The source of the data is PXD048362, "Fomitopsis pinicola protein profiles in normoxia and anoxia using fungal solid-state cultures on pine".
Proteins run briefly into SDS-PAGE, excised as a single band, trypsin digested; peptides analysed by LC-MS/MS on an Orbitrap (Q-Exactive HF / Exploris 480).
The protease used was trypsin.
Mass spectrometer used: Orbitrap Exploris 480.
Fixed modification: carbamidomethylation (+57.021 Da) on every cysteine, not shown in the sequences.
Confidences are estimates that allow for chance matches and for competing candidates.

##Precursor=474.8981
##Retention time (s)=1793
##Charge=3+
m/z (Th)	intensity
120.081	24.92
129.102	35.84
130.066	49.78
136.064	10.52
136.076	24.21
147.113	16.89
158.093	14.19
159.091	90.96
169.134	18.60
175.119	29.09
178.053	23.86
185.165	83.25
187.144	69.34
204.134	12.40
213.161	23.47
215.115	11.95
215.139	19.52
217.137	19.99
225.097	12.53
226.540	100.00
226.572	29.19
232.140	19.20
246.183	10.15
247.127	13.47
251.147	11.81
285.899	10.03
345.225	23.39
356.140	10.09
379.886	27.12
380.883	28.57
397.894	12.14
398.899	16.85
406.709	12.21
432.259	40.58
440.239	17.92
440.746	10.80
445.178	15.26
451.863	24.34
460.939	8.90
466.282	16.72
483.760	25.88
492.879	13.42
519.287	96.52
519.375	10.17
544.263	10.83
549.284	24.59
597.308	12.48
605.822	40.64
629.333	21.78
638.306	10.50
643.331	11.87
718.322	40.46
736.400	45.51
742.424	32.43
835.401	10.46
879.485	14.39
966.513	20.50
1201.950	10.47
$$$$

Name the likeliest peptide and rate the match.
M(+15.99)VREEGWSSLGR
How sure: 0.99

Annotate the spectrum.
519.287 y5
159.091 imm(W)
432.259 y4
718.322 b6
175.119 y1
345.225 y3
232.140 y2
158.093 y1-NH3
215.115 y2-NH3
251.147 y5-H2O++

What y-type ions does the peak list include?
y1, y2, y3, y4 and y5.

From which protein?
Mitochondrial carrier (DAEQUDRAFT_724428, A0A165RRI4, Daedalea quercina), residues 167 to 178 (other genes whose proteins hold it: 1).